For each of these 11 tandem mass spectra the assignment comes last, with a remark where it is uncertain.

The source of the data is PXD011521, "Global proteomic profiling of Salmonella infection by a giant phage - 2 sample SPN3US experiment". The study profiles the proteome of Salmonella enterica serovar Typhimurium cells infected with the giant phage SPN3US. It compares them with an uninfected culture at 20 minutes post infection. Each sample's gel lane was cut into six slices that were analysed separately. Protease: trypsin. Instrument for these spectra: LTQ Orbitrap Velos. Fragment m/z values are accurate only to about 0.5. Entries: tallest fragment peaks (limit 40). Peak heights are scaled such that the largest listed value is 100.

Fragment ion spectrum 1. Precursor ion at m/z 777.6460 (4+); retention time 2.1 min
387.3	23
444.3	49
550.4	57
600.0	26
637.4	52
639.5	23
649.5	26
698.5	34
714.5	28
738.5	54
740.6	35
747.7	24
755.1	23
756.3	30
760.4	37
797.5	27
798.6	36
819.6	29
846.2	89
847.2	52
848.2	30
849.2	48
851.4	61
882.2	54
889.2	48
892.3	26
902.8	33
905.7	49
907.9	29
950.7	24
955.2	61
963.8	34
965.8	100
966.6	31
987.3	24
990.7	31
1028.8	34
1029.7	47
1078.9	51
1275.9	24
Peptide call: LDATNIVDADVAVITSIALDHTDWLGPDR selected as M+1
Confidence in the match: high, 90%
Peak identities: 387.3 y3, 444.3 y4, 600.0 b12++, 649.5 b13++, 698.5 y12++, 747.7 b15-H2O++, 755.1 y13++, 756.3 b15++, 798.6 y14++, 849.2 y15++, 892.3 b18++, 902.8 y25+++, 905.7 y16++, 955.2 y17++, 990.7 y18++, 1275.9 b24++

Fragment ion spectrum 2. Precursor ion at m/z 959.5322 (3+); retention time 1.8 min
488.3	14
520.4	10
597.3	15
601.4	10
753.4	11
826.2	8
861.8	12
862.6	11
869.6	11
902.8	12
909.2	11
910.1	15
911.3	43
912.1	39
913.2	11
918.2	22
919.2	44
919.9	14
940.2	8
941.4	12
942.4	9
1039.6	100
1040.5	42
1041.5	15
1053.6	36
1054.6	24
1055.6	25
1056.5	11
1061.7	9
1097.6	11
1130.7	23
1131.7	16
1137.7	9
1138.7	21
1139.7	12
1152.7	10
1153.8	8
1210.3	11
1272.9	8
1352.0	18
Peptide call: no reliable match

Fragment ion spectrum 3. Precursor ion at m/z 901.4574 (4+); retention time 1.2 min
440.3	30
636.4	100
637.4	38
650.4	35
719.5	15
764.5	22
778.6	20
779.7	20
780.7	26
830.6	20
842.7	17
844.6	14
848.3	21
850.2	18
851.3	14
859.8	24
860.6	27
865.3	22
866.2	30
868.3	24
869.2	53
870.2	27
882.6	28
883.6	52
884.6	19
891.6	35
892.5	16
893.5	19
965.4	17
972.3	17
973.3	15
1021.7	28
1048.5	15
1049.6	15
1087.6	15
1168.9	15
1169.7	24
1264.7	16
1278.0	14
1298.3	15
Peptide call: FTNSAVVETVDTPVVDDKPRPVENVEQPVPAPR selected as M+1
Confidence in the match: very low, 15%
Other possibilities: FTN(deam)SAVVETVDTPVVDDKPRPVENVEQPVPAPR - very low, 5%; FTNSAVVETVDTPVVDDKPR(cit)PVENVEQPVPAPR - very low, 5%; FTNSAVVETVDTPVVDDKPRPVEN(deam)VEQPVPAPR - very low, 5%
Peak identities (first sequence): 440.3 y4, 636.4 y6, 637.4 y6 13C, 719.5 b7, 764.5 y7, 893.5 y8, 1048.5 b10, 1169.7 y21++, 1264.7 b12, 1278.0 y23++

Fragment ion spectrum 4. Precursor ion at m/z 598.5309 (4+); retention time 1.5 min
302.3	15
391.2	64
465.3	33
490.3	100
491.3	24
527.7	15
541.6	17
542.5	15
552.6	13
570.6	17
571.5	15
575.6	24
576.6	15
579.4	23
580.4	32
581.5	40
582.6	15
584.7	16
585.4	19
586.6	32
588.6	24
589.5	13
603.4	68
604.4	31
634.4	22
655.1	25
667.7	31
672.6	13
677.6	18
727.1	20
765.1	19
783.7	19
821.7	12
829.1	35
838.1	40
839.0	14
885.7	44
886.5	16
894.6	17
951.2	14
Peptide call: VAFM(ox)PWNGYNFEDSILVSER selected as M+1
Confidence in the match: low, 60%
Other possibilities: VAFMPW(ox)NGYNFEDSILVSER selected as M+1 - very low, 10%; VAFM(ox)PWN(deam)GYNFEDSILVSER - very low, 10%; VAFMP(ox)WNGYNFEDSILVSER selected as M+1 - very low, 5%
Peak identities (first sequence): 302.3 y5++, 391.2 y3, 465.3 b4, 490.3 y4, 491.3 y4 13C, 585.4 y5-H2O, 603.4 y5, 604.4 y5 13C, 655.1 y11++, 672.6 b11++, 765.1 y13++, 829.1 b14-H2O++, 838.1 b14++, 885.7 b15-H2O++, 894.6 b15++, 951.2 b16++

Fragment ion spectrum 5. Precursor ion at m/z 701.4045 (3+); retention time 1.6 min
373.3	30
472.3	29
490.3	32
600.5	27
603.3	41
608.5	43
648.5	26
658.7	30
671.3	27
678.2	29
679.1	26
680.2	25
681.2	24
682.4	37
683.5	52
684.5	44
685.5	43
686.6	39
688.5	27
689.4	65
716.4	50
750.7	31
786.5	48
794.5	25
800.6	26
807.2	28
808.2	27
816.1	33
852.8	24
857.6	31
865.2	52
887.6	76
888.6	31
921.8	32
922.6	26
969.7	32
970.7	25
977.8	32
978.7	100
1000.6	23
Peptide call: LNKEP(ox)IVEYLTSNIVLLK
Confidence in the match: very low, 30%
Peak identities: 373.3 y3, 472.3 y4, 608.5 b10++, 786.5 y7, 800.6 y14-H2O++, 816.1 b14++, 887.6 y8, 888.6 y8 13C, 978.7 b17++, 1000.6 y9

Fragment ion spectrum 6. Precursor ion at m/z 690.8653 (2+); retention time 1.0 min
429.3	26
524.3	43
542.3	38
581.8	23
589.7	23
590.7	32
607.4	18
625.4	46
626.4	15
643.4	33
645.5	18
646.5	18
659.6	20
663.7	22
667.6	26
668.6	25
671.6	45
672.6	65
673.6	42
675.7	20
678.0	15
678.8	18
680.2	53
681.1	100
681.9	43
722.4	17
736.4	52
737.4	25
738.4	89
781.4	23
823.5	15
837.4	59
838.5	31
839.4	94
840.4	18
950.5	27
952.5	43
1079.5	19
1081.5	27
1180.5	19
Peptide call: VTVELTP(ox)YDLSK
Confidence in the match: low, 50%
Peak identities: 429.3 b4, 524.3 b5-H2O, 542.3 b5, 607.4 y5-H2O, 625.4 y5, 626.4 y5 13C, 643.4 b6, 738.4 y6, 839.4 y7, 840.4 y7 13C, 952.5 y8, 1081.5 y9, 1180.5 y10

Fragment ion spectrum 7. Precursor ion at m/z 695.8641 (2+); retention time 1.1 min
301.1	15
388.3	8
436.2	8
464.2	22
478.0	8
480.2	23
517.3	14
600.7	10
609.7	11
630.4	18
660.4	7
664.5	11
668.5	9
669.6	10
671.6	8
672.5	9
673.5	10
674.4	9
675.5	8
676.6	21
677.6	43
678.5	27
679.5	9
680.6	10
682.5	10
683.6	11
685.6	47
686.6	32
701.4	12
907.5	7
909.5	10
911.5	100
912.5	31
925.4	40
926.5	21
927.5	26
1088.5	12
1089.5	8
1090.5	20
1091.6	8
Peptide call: GDQYP(ox)IALEGALK
Confidence in the match: moderate, 70%
Peak identities: 301.1 b3, 388.3 y4, 436.2 a4, 464.2 b4, 517.3 y5, 630.4 y6, 701.4 y7, 909.5 y9-H2O, 927.5 y9, 1090.5 y10, 1091.6 y10 13C

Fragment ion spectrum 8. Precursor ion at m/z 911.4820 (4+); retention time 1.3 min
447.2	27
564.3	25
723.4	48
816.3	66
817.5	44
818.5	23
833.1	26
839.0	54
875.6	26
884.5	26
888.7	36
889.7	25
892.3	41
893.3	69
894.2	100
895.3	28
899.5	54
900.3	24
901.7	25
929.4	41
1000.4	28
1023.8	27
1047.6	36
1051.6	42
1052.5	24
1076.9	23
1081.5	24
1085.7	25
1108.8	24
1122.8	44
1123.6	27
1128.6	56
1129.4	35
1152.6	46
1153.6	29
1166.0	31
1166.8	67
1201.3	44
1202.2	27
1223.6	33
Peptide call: VAGEALSRPVVSDGIVLIHTSN(deam)GQLQALNQADGAIK
Confidence in the match: low, 40%
Other possibilities: VAGEALSRPVVSDGIVLIHTSNGQLQALNQADGAIK selected as M+1 - very low, 20%; VAGEALSRPVVSDGIVLIHTSNGQ(deam)LQALNQADGAIK - very low, 10%; VAGEALSRPVVSDGLVLIHTSNGQ(deam)LQALNQADGAIK - very low, 10%
Peak identities (first sequence): 816.3 y8, 817.5 y8 13C, 839.0 b25+++, 888.7 y26+++ or b18++, 929.4 y9, 1000.4 y10, 1023.8 b30+++, 1051.6 b21++, 1128.6 y11, 1129.4 y11 13C

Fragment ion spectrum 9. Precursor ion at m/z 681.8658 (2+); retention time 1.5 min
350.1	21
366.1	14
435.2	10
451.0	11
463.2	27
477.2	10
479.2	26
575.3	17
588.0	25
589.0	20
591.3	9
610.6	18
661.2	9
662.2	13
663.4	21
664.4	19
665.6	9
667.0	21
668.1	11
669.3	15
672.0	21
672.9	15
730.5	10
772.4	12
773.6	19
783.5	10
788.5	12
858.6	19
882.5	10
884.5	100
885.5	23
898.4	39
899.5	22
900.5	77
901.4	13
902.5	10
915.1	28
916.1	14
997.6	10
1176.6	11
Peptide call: GEYLPIVELW(ox)K
Confidence in the match: very low, 35%
Peak identities: 350.1 b3, 435.2 a4, 451.0 y7++, 463.2 b4, 591.3 y4, 772.4 b7, 882.5 y7-H2O, 900.5 y7, 1176.6 y9

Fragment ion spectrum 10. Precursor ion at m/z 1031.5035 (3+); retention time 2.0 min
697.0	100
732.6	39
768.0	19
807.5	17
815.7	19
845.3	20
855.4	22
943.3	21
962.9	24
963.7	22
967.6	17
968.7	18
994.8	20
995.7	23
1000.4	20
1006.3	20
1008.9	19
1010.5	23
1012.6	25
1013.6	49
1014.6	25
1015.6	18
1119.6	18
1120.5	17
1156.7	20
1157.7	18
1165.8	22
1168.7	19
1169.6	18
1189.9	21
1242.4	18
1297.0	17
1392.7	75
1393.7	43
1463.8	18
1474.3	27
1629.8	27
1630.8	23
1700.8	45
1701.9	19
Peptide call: AIYDSAYASLINYLAAPEE(me)TDGFDDLIK
Confidence in the match: very low, 20%
Other possibilities: AIYDSAYASLINYLAAPE(me)ETDGFDDLIK - very low, 15%
Peak identities (first sequence): 697.0 y12++, 732.6 y13++, 768.0 y14++, 807.5 y7, 815.7 b15++ or y15-H2O++, 855.4 b8, 962.9 y17++, 1010.5 y18-H2O++, 1119.6 y20++, 1168.7 b11, 1169.6 b11 13C, 1392.7 y12, 1393.7 y12 13C, 1463.8 y13, 1629.8 b15, 1630.8 b15 13C, 1700.8 b16, 1701.9 b16 13C

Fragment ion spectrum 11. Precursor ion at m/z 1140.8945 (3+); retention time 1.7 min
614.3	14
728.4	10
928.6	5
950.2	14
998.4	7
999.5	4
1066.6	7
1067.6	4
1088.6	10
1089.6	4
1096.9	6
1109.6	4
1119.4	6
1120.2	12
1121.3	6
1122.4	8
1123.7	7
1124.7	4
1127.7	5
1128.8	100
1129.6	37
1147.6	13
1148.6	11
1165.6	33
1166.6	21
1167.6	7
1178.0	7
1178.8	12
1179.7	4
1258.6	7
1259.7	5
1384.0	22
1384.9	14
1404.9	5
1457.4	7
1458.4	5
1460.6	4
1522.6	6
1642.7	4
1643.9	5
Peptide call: GTSVYFPSQVVPM(ox)LPEVLSN(deam)GLC(cam)SLNPQVDR
Confidence in the match: moderate, 65%
Other possibilities: GTSVYFPSQVVP(ox)MLPEVLSN(deam)GLC(cam)SLNPQVDR - very low, 10%
Peak identities (first sequence): 614.3 y5, 728.4 y6, 928.6 y8, 950.2 y17++, 1066.6 b10, 1067.6 b10 13C, 1088.6 y9, 1089.6 y9 13C, 1128.8 y20++, 1147.6 b11-H2O, 1165.6 b11, 1166.6 b11 13C, 1178.0 y21++, 1258.6 y11, 1259.7 y11 13C, 1384.0 y25++, 1457.4 y26++, 1460.6 y13